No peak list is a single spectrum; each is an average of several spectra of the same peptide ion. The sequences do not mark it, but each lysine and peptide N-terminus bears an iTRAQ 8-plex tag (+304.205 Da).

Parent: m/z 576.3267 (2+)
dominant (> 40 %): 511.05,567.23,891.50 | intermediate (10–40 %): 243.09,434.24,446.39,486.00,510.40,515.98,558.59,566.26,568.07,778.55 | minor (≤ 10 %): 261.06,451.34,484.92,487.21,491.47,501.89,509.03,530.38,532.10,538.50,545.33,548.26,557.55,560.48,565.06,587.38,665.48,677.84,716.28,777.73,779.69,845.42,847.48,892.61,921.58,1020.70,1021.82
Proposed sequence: EGSSLLEL
Estimated probability: 99%
Lower-ranked matches: -
Modified residues: only the fixed ones
Chemical formula: C43[13C]7H86N11[15N]O18
Monoisotopic mass: 1150.6388 Da
Share of listed intensity explained: 34%
Protein: Probable plastid-lipid-associated protein 3, chloroplastic (PAP3, O82291)
Residues: 369-376
Protein's organism: Arabidopsis thaliana
Order not shown by the fragments: none
Ions assigned: 243.09: y2-H2O; 261.06: y2; 434.24: b1; 491.47: b2; 560.48: b3-H2O; 567.23: prec-H2O^2; 665.48: b4; 778.55: b5; 779.69: b5 isotope; 891.50: b6; 892.61: b6 isotope; 1020.70: b7; 1021.82: b7 isotope

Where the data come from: The sample was obtained from Arabidopsis thaliana. The spectra were recorded with CID fragmentation. Fragment m/z values are accurate only to about 0.5.